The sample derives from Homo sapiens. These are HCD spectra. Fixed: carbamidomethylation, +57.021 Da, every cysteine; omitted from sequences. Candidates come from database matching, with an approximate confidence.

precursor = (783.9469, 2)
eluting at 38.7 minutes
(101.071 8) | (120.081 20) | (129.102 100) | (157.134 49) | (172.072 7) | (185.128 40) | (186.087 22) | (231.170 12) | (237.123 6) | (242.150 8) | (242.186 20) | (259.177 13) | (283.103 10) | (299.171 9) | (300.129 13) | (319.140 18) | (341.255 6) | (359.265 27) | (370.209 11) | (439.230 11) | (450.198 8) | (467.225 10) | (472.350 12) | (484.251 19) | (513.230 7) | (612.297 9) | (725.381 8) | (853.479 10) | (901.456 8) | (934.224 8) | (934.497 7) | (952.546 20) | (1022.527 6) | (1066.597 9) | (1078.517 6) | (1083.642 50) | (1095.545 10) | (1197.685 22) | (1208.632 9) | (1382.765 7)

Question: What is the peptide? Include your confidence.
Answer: {"ALGQNPTNAEVLKVL": "99%"}

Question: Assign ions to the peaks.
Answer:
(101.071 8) Imm-Q | (120.081 20) none | (129.102 100) none | (157.134 49) a2 | (172.072 7) none | (185.128 40) b2 | (186.087 22) int(GQ) | (231.170 12) y2 | (237.123 6) none | (242.150 8) b3 | (242.186 20) int(LK) | (259.177 13) none | (283.103 10) none | (299.171 9) int(LGQ) | (300.129 13) int(GQN) | (319.140 18) none | (341.255 6) y3-18 | (359.265 27) y3 | (370.209 11) b4 | (439.230 11) none | (450.198 8) none | (467.225 10) b5-17 | (472.350 12) y4 | (484.251 19) b5 | (513.230 7) int(PTNAE) | (612.297 9) int(PTNAEV) | (725.381 8) none | (853.479 10) none | (901.456 8) none | (934.224 8) none | (934.497 7) none | (952.546 20) none | (1022.527 6) none | (1066.597 9) none | (1078.517 6) b11-17 | (1083.642 50) y10 | (1095.545 10) b11 | (1197.685 22) y11 | (1208.632 9) b12 | (1382.765 7) y13